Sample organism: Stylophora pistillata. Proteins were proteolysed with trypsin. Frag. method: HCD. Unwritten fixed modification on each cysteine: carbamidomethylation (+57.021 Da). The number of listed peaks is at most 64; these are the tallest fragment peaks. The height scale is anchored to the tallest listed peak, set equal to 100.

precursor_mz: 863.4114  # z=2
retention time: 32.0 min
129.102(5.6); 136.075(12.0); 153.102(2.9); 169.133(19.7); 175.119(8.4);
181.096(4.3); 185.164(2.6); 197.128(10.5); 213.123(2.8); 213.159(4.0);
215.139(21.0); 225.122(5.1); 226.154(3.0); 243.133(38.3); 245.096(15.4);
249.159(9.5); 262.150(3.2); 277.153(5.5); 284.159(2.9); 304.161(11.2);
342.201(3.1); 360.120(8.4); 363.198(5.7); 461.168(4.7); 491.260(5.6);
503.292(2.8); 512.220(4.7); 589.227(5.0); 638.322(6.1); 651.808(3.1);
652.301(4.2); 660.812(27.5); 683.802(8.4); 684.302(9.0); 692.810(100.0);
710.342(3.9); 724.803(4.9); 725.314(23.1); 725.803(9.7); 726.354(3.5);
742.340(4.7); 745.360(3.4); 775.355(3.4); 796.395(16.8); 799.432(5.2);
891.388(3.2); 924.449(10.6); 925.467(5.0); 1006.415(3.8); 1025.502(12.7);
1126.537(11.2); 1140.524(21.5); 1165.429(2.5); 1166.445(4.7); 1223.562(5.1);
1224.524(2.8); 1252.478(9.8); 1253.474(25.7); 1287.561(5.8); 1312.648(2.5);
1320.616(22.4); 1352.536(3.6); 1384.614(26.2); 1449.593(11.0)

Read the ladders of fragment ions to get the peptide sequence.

At charge 2+, a precursor m/z of 863.4114 gives a neutral mass of 1724.808 Da.

Reading the y ions from the C-terminus, with water plus a proton (19.018) as the start:
y1 175.119: +156.101 = R
y2 262.150: +87.031 = S
y3 363.198: +101.048 = T
y4 491.260: +128.062 = Q
y5 638.322: +147.062 = F
y7 796.395: +158.073 = a gap, perhaps A + S, or G + T
y8 924.449: +128.054 = Q
y9 1025.502: +101.053 = T
y10 1140.524: +115.022 = D
y11 1287.561: +147.037 = M(+15.99)
y12 1384.614: +97.053 = P
Gap from the last y ion to MH+: 341.20 = an open gap

b ladder, read from the N-terminal end, beginning with a proton (1.007):
b2 243.133: +242.126 = a gap, perhaps E + L/I, or K + N
b3 342.201: +99.068 = V

Together the steps give {242.126}VPM[Oxidation]DTQ{158.073}FQTSR, with each open stretch written as its mass.

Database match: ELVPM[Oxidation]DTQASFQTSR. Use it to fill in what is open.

242.126 = EL (calculated 242.127)
158.073 = AS (calculated 158.069)
Total: 1724.804 Da calculated, 1724.808 Da from the precursor.

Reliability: very high, 99%
Peak annotations: y12^2+ at 692.810, b2 at 243.133, y12-64^2+ at 660.812, y12 at 1384.614, y12-64 at 1320.616, y10 at 1140.524, a2 at 215.139, int(VP-28) at 169.133, y7 at 796.395, int(PM[Oxidation]) at 245.096, y9 at 1025.502, y8 at 924.449, int(VP) at 197.128, y12-17^2+ at 684.302, y12-18^2+ at 683.802, int(PM[Oxidation]D) at 360.120, y1 at 175.119, y5 at 638.322, y11 at 1287.561, y3 at 363.198, y4 at 491.260, b2-18 at 225.122, y11-64 at 1223.562, int(PM[Oxidation]DTQ) at 589.227, y13^2+ at 742.340, int(PM[Oxidation]DT) at 461.168, int(LV) at 213.159, y13-64^2+ at 710.342, y2 at 262.150, b3 at 342.201, int(LV-28) at 185.164